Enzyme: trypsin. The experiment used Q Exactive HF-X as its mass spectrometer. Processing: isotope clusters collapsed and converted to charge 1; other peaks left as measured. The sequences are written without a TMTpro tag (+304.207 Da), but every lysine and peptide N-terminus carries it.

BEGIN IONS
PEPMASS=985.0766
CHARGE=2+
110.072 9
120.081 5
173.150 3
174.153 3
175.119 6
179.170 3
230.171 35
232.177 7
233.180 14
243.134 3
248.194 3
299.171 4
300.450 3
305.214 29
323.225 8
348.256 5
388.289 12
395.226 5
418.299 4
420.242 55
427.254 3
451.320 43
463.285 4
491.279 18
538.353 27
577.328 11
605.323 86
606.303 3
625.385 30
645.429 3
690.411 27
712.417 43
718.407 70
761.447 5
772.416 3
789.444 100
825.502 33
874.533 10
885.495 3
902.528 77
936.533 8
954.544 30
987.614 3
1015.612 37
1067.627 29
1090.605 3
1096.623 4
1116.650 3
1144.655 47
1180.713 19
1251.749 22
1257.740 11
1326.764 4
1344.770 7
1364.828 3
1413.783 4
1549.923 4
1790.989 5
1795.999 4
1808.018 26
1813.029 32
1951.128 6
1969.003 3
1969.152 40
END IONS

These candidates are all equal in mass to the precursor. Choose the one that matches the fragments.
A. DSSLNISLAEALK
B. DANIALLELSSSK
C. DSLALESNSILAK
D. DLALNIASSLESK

Option: B; peptide: DANIALLELSSSK.

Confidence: secure
Peak assignments: y1 +K (451.320), y2 +S (538.353), y3 +S (625.385), y4 +S (712.417), y5 +L (825.502), y6 +E (954.544), y7 +L (1067.627), y8 +L (1180.713), y9 +A (1251.749), y10 +I (1364.828), y12 +AN (1549.923), b1 +D (420.242), b2 +A (491.279), b3 +N (605.323), b4 +I (718.407), b5 +A (789.444), b6 +L (902.528), b7 +L (1015.612), b8 +E (1144.655), b9 +L (1257.740), b10 +S (1344.770), y6-H2O (936.533), b5-NH3 (772.416), b6-NH3 (885.495), b10-H2O (1326.764), b11-H2O (1413.783), a2 (463.285), a3 (577.328), a4 (690.411), a5 (761.447), a6 (874.533), a7 (987.614), precursor (1969.152), int LE (243.134), int ANI (299.171), int ALLE (427.254), intact tag (305.214)